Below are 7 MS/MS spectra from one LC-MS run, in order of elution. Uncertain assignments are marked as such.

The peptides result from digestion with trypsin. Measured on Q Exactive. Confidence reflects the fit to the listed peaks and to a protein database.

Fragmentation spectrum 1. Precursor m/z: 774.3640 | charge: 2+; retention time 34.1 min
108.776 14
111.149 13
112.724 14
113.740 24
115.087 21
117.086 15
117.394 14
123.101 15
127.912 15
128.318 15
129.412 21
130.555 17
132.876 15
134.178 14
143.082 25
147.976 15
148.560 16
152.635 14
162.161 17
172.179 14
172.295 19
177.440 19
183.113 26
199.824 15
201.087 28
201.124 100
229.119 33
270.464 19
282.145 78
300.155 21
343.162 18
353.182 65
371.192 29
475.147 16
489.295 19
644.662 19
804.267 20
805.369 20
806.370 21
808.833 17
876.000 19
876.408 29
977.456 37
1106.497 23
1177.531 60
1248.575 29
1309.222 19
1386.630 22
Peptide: EVAAAETAQQN(+0.98)ASEK [40%]; EVAAAETAQ(+0.98)QNASEK [35%]; EVAAAETAQQ(+0.98)NASEK [25%]
Marked peaks (top candidate): a2 (201.124) | b3-H2O (282.145) | b4-H2O (353.182) | y11 (1177.531) | y9 (977.456) | b2 (229.119) | y8 (876.408) | y12 (1248.575) | b4 (371.192) | internal AE (201.087) | internal AA (143.082) | y10 (1106.497) | b3 (300.155) | internal AA-CO (115.087) | y7 (805.369) | internal AAAE (343.162)

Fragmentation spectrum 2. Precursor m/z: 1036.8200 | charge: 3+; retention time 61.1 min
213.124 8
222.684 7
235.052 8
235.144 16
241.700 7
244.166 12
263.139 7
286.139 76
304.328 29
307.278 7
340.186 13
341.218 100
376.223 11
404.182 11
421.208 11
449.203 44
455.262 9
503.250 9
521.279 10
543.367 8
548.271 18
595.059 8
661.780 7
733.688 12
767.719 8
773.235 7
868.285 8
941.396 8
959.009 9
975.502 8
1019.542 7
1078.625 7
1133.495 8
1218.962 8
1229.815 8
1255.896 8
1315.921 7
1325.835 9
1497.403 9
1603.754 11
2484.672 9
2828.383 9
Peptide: GDIYVVETNDGQTIEVNKNDTESMNPPK via the M+1 peak [25%]; GDIYVVETNDGQTIEVNKN(+0.98)DTESMNPPK [20%]
Marked peaks (top candidate): y3 (341.218) | b3 (286.139) | b4 (449.203) | b5 (548.271) | internal YV-CO (235.144) | y2 (244.166) | a4 (421.208) | internal IYV (376.223) | y4 (455.262) | internal YV (263.139)

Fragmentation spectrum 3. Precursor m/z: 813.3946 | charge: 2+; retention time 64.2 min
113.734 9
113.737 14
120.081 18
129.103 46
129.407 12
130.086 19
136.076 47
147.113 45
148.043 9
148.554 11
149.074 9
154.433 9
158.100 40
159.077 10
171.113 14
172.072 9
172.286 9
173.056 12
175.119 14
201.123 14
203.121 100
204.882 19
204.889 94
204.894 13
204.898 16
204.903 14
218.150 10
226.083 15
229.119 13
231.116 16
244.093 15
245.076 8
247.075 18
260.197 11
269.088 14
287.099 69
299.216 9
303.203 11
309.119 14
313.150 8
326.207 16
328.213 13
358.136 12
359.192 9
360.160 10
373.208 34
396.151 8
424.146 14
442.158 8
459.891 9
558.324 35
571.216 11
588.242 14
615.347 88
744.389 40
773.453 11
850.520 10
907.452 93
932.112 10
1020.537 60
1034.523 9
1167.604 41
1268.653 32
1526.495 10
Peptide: N(+0.98)GNATFLYEGPGTGVK [70%]; NGN(+0.98)ATFLYEGPGTGVK [30%]
Marked peaks (top candidate): y9 (907.452) | y7 (615.347) | b3 (287.099) | y10 (1020.537) | imm. Y (136.076) | y1-H2O (129.103) | y1 (147.113) | y11 (1167.604) | y8 (744.389) | y6 (558.324) | y12 (1268.653) | y1-NH3 (130.086) | imm. F (120.081) | b6-H2O (588.242) | b3-H2O (269.088) | b4 (358.136) | b2 (173.056) | y3 (303.203) | internal GT (159.077) | internal GN (172.072) | b5-NH3 (442.158) | internal GPGT (313.150)

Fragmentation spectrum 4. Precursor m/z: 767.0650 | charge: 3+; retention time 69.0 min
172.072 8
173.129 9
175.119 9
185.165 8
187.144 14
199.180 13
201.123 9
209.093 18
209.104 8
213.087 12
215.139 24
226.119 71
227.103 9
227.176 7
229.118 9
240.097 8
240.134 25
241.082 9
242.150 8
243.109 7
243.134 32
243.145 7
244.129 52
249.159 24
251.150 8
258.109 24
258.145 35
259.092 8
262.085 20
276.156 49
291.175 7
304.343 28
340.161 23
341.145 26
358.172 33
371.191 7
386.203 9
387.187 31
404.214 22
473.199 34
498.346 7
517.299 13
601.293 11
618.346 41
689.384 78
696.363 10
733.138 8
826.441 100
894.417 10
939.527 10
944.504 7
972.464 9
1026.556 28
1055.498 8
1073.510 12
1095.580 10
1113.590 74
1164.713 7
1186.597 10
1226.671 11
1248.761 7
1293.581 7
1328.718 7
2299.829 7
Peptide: DKNDKLEETISSLHATIQEK [75%]
Marked peaks: y7 (826.441) | y6 (689.384) | y10 (1113.590) | b2-H2O (226.119) | b2 (244.129) | y2 (276.156) | y5 (618.346) | y2-H2O (258.145) | b4 (473.199) | b3 (358.172) | internal LE (243.134) | y3-NH3 (387.187) | y9 (1026.556) | b3-NH3 (341.145) | internal QE (258.109) | internal TI (215.139) | b3-H2O (340.161) | y3 (404.214) | internal TI-CO (187.144) | y4 (517.299) | b9 (1073.510) | b5 (601.293) | y11 (1226.671) | b10 (1186.597) | y8 (939.527) | y10-H2O (1095.580) | b6-H2O (696.363) | b8 (972.464) | b2-NH3 (227.103) | internal IS-CO (173.129) | y3-H2O (386.203) | internal IS (201.123) | internal EE-H2O (241.082) | internal IQ (242.150) | internal HA (209.104) | internal EE (259.092) | internal QE-H2O (240.097) | b9-H2O (1055.498) | internal LH (251.150) | internal IQE (371.191) | internal KN (243.145)

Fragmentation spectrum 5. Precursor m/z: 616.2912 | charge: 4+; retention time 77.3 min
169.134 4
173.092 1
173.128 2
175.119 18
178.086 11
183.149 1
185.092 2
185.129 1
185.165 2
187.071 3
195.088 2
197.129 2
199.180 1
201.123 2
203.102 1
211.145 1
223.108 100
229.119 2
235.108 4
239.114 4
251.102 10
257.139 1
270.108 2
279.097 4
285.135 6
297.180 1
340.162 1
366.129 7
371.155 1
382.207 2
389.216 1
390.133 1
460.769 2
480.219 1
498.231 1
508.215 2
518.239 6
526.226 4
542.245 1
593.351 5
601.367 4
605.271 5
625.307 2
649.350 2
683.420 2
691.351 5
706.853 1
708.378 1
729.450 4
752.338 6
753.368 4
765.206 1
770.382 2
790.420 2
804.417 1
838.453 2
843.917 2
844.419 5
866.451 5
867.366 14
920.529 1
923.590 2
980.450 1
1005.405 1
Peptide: SYDATTHFQTTCADIVDVYRR [90%]
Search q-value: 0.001
Residues whose order the peaks leave open: S1-Y2, A4-H7, T10-D14, I15-V16, V18-R20
Marked peaks: a2 (223.108) | y1 (175.119) | b2 (251.102) | b3 (366.129) | internal HF (285.135) | y4 (593.351) | y5-NH3 (691.351) | internal TH (239.114) | internal YD (279.097) | b9++ (526.226) | internal DA (187.071) | internal DI-CO (201.123) | internal TT-H2O (185.092) | y7++ (460.769) | y6-NH3 (790.420) | y13++ (770.382) | y14++ (843.917) | internal DI (229.119) | internal HF-CO (257.139) | y5 (708.378) | internal AT (173.092) | internal TT (203.102) | y4++ (297.180) | y7 (920.529) | internal TTH (340.162)

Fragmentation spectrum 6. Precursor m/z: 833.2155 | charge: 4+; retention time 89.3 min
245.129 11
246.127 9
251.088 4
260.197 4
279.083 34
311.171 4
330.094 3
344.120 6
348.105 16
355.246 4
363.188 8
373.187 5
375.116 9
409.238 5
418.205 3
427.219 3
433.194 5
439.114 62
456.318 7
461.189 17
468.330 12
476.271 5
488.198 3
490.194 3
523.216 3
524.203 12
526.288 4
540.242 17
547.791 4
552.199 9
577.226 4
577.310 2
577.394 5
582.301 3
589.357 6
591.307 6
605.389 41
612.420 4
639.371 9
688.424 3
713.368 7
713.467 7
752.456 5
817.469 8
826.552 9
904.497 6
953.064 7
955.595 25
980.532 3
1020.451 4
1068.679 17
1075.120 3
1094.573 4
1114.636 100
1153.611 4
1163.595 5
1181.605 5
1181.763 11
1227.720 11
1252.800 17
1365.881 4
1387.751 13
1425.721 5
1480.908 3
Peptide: R(+14.02)VVVHPDYNSPFPVNNDIALIELTRPVIK [75%]
Marked peaks: b5 (605.389) | y8 (955.595) | y9 (1068.679) | internal PVNND (540.242) | y11 (1252.800) | b4 (468.330) | y10 (1181.763) | y7 (826.552) | b7 (817.469) | b12++ (713.368) | y6 (713.467) | y4 (456.318) | y17++ (953.064) | internal NND (344.120) | b10++ (591.307) | b7++ (409.238) | b12 (1425.721) | b10 (1181.605) | a5 (577.394) | b10-H2O (1163.595) | internal PDYNS (577.226) | b9++ (547.791) | y5 (612.420) | y12 (1365.881) | y2 (260.197) | a10 (1153.611) | b9 (1094.573) | internal PVN (311.171) | y13 (1480.908) | b10-H2O++ (582.301) | b8 (980.532) | internal PDYN (490.194) | y19++ (1075.120)

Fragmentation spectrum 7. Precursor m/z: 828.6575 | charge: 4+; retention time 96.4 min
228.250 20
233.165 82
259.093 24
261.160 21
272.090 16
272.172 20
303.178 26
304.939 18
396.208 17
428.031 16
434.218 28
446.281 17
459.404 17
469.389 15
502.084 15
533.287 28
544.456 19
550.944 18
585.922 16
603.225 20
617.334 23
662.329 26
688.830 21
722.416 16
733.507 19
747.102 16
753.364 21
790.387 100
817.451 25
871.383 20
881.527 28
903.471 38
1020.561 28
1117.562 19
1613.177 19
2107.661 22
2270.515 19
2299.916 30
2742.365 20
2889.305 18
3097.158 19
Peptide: IFPSDSSQPQ(+0.98)APGKHDQPLYDVIQEVMQR [25%]; IFPSDSSQPQAPGKHDQ(+0.98)PLYDVIQEVMQR [25%]; IFPSDSSQ(+0.98)PQAPGKHDQPLYDVIQEVMQR [25%]; IFPSDSSQPQAPGKHDQPLYDVIQEVMQR via the M+1 peak [15%]
Marked peaks (top candidate): y6 (790.387) | a2 (233.165) | y7 (903.471) | y4 (533.287) | y3 (434.218) | y2 (303.178) | y5 (662.329) | b2 (261.160) | y9 (1117.562)